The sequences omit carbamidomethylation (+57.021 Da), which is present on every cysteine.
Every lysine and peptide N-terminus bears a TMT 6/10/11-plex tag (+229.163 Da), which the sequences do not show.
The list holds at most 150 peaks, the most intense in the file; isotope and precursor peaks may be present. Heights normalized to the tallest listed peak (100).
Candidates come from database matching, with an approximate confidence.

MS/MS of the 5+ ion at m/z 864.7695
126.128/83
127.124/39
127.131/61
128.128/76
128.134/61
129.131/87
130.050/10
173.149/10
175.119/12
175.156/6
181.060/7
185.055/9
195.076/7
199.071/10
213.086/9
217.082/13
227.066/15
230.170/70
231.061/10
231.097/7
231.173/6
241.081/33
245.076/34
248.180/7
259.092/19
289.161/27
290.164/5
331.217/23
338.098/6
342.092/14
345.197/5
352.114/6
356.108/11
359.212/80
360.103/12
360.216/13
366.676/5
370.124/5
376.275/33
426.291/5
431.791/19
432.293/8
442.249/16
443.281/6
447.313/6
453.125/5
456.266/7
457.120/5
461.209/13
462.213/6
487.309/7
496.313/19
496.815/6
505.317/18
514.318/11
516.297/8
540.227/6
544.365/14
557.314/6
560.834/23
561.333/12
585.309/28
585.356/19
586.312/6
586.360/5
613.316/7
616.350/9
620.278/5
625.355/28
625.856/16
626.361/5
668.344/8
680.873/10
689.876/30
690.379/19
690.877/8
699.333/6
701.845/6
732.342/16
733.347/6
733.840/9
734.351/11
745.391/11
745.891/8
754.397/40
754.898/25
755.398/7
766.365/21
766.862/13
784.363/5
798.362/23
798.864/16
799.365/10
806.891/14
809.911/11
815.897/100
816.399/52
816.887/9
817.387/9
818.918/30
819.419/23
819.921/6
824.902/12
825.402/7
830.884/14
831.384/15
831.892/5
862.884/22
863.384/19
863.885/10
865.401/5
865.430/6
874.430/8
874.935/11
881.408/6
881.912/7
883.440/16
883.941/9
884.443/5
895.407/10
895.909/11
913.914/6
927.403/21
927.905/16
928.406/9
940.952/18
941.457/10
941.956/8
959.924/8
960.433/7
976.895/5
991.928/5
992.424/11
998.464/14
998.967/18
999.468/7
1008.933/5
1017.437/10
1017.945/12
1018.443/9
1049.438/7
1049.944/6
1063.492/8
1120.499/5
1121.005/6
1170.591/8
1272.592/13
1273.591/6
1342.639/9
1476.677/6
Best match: EPEM[+15.9949]PGPREES[+79.9663]EEEEDEDDEEEEEEEKEK (confident, 99%)
Modified residues: oxidation on M4 and phosphorylation on S11; Precursor mass error: +0.5 ppm; Explained intensity: 68%; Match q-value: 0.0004; From protein: Protein DEK (DEK, P35659); Location: 22-50; Protein's organism: Homo sapiens
Peak assignments:
reporter ion: 126.128
reporter ion: 127.124
reporter ion: 127.131
reporter ion: 128.128
reporter ion: 128.134
reporter ion: 129.131
internal ED-CO: 217.082
internal ED-H2O: 227.066
whole tag: 230.170
internal DD: 231.061
internal EE-CO: 231.097
whole tag+i: 231.173
internal EE-H2O: 241.081
internal ED: 245.076
internal EE: 259.092
a1: 331.217
internal DED-H2O: 342.092
b1: 359.212
internal DED: 360.103
b1+i: 360.216
y1: 376.275
y3^2: 431.791
y3^2+i: 432.293
b2: 456.266
y2-H2O: 487.309
y4^2: 496.313
y4^2+i: 496.815
y2: 505.317
a3: 557.314
y5^2: 560.834
y5^2+i: 561.333
b3: 585.309
b3+i: 586.312
y6-H2O^2: 616.350
y6^2: 625.355
y6^2+i: 625.856
y6^2+2i: 626.361
b4-CH4SO: 668.344
y7-H2O^2: 680.873
y7^2: 689.876
y7^2+i: 690.379
y7^2+2i: 690.877
b10^2: 699.333
b4: 732.342
b4+i: 733.347
b11-H3PO4^2: 733.840
y8-H2O^2: 745.391
y8-H2O^2+i: 745.891
y8^2: 754.397
y8^2+i: 754.898
y8^2+2i: 755.398
b12-H3PO4^2: 798.362
b12-H3PO4^2+i: 798.864
b12-H3PO4^2+2i: 799.365
y9-H2O^2: 809.911
y9^2: 818.918
y9^2+i: 819.419
y9^2+2i: 819.921
b13-H3PO4^2: 862.884
b13-H3PO4^2+i: 863.384
b13-H3PO4^2+2i: 863.885
y10-H2O^2: 874.430
y10-NH3^2: 874.935
y10^2: 883.440
y10^2+i: 883.941
y10^2+2i: 884.443
b14-H3PO4^2: 927.403
b14-H3PO4^2+i: 927.905
b14-H3PO4^2+2i: 928.406
y11^2: 940.952
y11^2+i: 941.457
y11^2+2i: 941.956
b15-H3PO4^2: 991.928
b15-H3PO4^2+i: 992.424
y12^2: 998.464
y12^2+i: 998.967
y12^2+2i: 999.468
b16-H3PO4^2: 1049.438
b16-H3PO4^2+i: 1049.944
y14^2: 1120.499
y14^2+i: 1121.005

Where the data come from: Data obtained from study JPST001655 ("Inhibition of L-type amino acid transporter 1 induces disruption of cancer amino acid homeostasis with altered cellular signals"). organism=Homo sapiens. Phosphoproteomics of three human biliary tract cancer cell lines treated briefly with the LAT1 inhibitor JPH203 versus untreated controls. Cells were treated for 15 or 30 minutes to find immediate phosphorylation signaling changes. Recorded for this sample: material: biliary tract cancer cells; strain: KKU-100; time: 15 min; extract: Fe(III)-IMAC phosphopeptide enrichment. Digestion was done with trypsin. Instrument = Q Exactive.